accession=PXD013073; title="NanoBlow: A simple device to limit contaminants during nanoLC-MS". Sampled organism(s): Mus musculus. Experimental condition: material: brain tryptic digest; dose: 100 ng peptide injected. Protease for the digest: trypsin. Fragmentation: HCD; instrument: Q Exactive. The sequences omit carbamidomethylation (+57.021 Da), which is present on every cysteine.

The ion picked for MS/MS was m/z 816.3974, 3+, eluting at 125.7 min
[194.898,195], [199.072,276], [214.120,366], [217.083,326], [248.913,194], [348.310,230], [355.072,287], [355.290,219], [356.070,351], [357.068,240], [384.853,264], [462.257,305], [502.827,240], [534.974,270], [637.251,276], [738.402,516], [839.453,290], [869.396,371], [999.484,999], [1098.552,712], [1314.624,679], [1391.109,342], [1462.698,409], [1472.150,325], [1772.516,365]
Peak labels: {"199.072": "int(DT-H2O)", "214.120": "b2", "217.083": "int(DT)", "462.257": "y4", "738.402": "y6", "839.453": "y7", "869.396": "b9-H2O", "999.484": "y8", "1098.552": "y9", "1314.624": "y11"}
Proposed peptide: VNAEGTVDTVFSEVCTYLDSLK
Confidence in the match: 90%
PTMs: only the fixed ones | Molecular formula: C106H167N25O39S | Theoretical neutral mass: 2446.1574 Da | Error: +5.3 ppm | Backbone bonds with an ion: 7 of 21 | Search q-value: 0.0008